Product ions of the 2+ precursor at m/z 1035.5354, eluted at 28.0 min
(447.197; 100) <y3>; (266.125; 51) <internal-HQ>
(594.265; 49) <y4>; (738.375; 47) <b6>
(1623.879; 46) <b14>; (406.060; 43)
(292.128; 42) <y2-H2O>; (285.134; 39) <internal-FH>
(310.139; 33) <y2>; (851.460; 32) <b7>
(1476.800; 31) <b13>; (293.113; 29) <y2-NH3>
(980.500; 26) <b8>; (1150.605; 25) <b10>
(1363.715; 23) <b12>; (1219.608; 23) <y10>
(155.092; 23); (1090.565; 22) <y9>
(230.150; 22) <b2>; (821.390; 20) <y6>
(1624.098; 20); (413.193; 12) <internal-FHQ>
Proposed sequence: TKLEEHLEGIVNIFHQY, 99%
Modifications: none
Formula: C95H144N24O28
Explained intensity: 89%
Bonds covered: 10 of 16
Protein match: Protein S100-A12 (S100A12, P80511)
Protein positions: 2-18
Order not shown by the fragments: T1-K2, L3-H6, G9-I10, Q16-Y17

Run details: Derived from Homo sapiens. Quantitative label-free proteomics of neutrophil extracellular trap (NET) proteins released by ultra-pure neutrophils stimulated with PMA (NOX2-dependent) or the calcium ionophore A23187 (NOX2-independent) for 4 h. These runs hold NETs from three healthy donors, each stimulated with both agonists; the wider study also compares rheumatoid arthritis and lupus neutrophils. Conditions of this sample: material: neutrophil extracellular trap proteins (nuclease-released); treatment: PMA (phorbol 12-myristate 13-acetate); dose: 50 nM; time: 4 h stimulation; medium: RPMI 1640 with 2% human AB serum. Digest: trypsin. Acquisition was done on Q Exactive.